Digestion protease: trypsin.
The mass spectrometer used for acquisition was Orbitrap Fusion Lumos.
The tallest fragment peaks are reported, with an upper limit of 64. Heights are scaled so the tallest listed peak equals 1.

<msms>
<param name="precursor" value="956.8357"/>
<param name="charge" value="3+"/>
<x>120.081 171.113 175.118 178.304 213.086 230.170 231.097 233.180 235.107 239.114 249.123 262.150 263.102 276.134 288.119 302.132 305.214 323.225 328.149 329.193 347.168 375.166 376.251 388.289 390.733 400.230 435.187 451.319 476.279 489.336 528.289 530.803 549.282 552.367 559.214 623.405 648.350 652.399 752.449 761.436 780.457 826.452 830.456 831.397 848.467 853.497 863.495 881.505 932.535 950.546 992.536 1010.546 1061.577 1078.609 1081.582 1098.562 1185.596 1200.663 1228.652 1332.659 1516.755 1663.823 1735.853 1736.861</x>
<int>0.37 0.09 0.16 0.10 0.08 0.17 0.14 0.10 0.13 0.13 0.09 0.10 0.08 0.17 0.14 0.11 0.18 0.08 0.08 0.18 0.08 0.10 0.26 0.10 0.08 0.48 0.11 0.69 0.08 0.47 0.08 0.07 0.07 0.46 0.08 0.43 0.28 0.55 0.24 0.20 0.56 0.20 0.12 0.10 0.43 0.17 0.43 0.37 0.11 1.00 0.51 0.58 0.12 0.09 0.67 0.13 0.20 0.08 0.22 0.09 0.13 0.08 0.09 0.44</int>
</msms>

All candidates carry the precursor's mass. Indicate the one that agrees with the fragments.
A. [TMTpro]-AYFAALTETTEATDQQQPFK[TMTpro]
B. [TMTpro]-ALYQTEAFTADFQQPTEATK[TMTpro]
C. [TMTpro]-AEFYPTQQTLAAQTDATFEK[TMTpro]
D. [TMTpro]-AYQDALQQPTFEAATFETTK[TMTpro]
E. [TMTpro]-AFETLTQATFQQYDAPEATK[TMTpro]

It is B, [TMTpro]-ALYQTEAFTADFQQPTEATK[TMTpro]. For the b and y ions, the match counts are 4 for A, 15 for B, 2 for C, 3 for D and 5 for E.

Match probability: 99%
Assigned peaks: 950.55 (y6+), 451.32 (y1+), 1081.58 (b7+), 1010.55 (b6+), 780.46 (b4+), 652.40 (b3+), 992.54 (b6-H2O+), 489.34 (b2+), 552.37 (y2+), 623.41 (y3+), 863.50 (b5-H2O+), 881.51 (b5+), 120.08 (immonium F), 376.25 (b1+), 752.45 (y4+), 1228.65 (b8+), 305.21 (whole tag), 276.13 (FQ internal), 853.50 (y5+), 288.12 (TAD internal), 231.10 (TE internal), 235.11 (DF-CO internal), 1061.58 (y7-NH3+), 435.19 (FTAD internal), 302.13 (TEA internal), 932.54 (y6-H2O+), 249.12 (FT internal), 1078.61 (y7+), 263.10 (DF internal), 1200.66 (a8+), 328.15 (PTE internal), 213.09 (TE-H2O internal), 530.80 (y7-H2O++)